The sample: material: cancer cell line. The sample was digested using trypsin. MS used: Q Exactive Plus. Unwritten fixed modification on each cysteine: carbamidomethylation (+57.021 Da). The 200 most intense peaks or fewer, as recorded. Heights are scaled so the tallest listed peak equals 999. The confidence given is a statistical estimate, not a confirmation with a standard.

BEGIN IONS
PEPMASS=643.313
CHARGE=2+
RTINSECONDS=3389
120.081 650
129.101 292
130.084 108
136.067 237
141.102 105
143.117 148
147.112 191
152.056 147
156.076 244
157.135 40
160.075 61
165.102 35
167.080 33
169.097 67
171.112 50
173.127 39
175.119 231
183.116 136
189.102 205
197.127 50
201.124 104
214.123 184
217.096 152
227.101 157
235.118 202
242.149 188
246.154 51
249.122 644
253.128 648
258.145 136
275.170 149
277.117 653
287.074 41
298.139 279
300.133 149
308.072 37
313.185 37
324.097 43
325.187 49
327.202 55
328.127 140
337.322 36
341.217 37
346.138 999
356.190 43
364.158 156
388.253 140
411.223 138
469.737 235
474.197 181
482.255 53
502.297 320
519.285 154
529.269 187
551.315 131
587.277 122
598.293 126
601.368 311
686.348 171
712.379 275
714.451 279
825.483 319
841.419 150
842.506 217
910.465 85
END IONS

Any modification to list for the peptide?
Yes, report phosphorylation on S1.

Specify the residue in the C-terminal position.
Lysine (K)

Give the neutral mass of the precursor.
It is 1284.611 Da, since (m/z − 1.00728) × 2 gives that value.

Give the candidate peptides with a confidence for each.
S[Phospho]FEQLVNLQK
Conf.: 0.99

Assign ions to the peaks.
120.081 -> F immonium; 129.101 -> y1-H2O; 130.084 -> y1-NH3; 147.112 -> y1; 217.096 -> b2-H3PO4; 258.145 -> y2-NH3; 275.170 -> y2; 287.074 -> a2; 327.202 -> internal LVN; 341.217 -> internal QLV; 346.138 -> b3-H3PO4; 356.190 -> internal NLQ; 388.253 -> y3; 474.197 -> b4-H3PO4; 502.297 -> y4; 587.277 -> b5-H3PO4; 601.368 -> y5; 686.348 -> b6-H3PO4; 714.451 -> y6; 825.483 -> y7-NH3; 842.506 -> y7